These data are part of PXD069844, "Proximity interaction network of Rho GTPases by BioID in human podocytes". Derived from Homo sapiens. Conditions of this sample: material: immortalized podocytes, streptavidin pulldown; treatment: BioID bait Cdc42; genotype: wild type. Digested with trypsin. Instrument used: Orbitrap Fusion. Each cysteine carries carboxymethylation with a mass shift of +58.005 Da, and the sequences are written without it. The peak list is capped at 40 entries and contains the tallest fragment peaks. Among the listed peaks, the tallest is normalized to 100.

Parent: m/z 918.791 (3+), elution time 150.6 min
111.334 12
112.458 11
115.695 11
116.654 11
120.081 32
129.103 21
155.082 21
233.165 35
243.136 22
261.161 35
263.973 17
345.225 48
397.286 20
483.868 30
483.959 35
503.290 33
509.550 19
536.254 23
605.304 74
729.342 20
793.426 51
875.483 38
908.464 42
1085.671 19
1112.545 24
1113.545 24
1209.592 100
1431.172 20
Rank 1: FLLEISNPDTISNTPGFDGYIDLGR
Confidence: 0.90
Close rivals: none
Modifications: none
Molecular formula: C124H188N30O41
Theoretical neutral mass: 2753.3548 Da
Precursor neutral mass: 2753.351 Da
Annotation:
imm. F 120.081
internal PG 155.082
a2 233.165
internal LE 243.136
b2 261.161
y3 345.225
b4 503.290
y11^2+ 605.304
y7 793.426
y10 1112.545
b10-NH3 1113.545
y11 1209.592